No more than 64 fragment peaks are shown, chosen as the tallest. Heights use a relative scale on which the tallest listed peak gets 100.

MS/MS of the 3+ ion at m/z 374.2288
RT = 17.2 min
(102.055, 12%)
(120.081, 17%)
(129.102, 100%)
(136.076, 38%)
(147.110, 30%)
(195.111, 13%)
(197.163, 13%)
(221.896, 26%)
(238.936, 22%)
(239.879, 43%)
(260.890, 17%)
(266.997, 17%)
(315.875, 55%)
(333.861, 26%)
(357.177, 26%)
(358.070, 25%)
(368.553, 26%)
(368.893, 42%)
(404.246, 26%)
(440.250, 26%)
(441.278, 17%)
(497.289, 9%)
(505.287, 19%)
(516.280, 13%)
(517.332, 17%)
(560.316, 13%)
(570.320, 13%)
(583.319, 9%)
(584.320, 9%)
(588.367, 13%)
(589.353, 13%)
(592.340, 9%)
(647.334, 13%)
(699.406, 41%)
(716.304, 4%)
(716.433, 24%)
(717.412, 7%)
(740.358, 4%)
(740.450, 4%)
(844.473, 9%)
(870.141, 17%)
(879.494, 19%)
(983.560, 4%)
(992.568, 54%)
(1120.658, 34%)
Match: KIYQALKEK (0.99)
Modifications: none | Chemical formula: C52H89N13O14 | Precursor mass error: -0.6 ppm | Backbone bonds with an ion: 7 of 8 | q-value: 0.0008 | Measured neutral mass: 1119.665 Da
Peak identities: imm. E = 102.06, y1-H2O = 129.10, imm. Y = 136.08, y1 = 147.11, prec-NH3 3+ = 368.55, y3 = 404.25, y7 2+ = 440.25, int(QALK) = 441.28, b4-NH3 = 516.28, y4 = 517.33, y5 = 588.37, b6-H2O = 699.41, y6 = 716.43, b6 = 717.41, y7 = 879.49, y8 = 992.57

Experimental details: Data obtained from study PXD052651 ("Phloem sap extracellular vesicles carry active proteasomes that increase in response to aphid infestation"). The sample material stems from Cucumis melo var. momordica. Recorded for this sample: material: phloem sap extracellular vesicles. The digestion used trypsin. Recorded on TripleTOF 5600.